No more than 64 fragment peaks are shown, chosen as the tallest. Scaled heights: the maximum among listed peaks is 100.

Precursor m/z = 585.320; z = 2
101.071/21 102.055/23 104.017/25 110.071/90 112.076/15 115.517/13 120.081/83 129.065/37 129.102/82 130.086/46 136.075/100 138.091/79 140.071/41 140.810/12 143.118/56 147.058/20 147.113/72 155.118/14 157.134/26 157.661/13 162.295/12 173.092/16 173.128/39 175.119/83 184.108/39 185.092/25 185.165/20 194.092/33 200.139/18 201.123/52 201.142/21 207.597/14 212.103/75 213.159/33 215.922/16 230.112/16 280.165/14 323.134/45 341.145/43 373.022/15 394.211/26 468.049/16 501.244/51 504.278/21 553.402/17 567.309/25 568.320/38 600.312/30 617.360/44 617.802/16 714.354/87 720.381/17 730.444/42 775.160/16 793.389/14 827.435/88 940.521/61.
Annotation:
101.07 a1
136.08 imm. Y
175.12 y1
212.10 b2-H2O
230.11 b2
501.24 y3
600.31 y4
714.35 y5
827.44 y6
940.52 y7
First choice: QTLLNVYYR (0.99)
Modifications: none
Monoisotopic mass: 1168.6241 Da
Matched intensity: 29%
Bond coverage: 6 of 8
Taxon: Bacillus subtilis
Order not fixed by the main ion series: Q1-T2

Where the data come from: Source organism: Bacillus subtilis subsp. subtilis str. 168. Conditions of this sample: strain: 168. The protease here was trypsin. Mass spectrometer: Q Exactive.